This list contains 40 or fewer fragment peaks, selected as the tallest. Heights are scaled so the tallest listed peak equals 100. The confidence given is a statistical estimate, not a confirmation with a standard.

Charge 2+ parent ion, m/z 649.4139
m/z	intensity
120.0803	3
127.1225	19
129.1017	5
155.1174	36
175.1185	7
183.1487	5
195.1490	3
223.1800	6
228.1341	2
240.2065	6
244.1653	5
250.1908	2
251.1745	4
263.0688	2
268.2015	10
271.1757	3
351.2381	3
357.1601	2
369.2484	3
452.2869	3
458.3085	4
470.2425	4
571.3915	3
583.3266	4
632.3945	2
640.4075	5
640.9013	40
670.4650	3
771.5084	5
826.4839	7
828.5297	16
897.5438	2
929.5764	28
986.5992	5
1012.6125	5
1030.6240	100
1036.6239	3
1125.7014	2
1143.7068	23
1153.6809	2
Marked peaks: 175.1185: y1 +R, 458.3085: y4 +GII, 571.3915: y5 +L, 670.4650: y6 +V, 771.5084: y7 +T, 828.5297: y8 +G, 929.5764: y9 +T, 1030.6240: y10 +T, 1143.7068: y11 +I, 155.1174: b1 +(+26.02)-K, 268.2015: b2 +I, 369.2484: b3 +T, 897.5438: b9, 271.1757: y2-NH3, 1012.6125: y10-H2O, 1125.7014: y11-H2O, 250.1908: b2-H2O, 251.1745: b2-NH3, 351.2381: b3-H2O, 452.2869: b4-H2O, 127.1225: a1, 240.2065: a2, 640.4075: p-H2O++, 640.9013: p-NH3++
Peptide call: (+26.02)-KITTGTVLGIIR
Match probability: 90%
Next best: none close
Precursor mass error: +0.3 ppm
Explained intensity: 85%
Backbone bonds with an ion: 10 of 11
Protein's organism: Flavobacterium johnsoniae

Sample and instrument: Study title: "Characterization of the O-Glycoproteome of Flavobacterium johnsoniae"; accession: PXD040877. Taxon: Flavobacterium johnsoniae UW101. The protease used was trypsin. Data acquired on Orbitrap Fusion Lumos.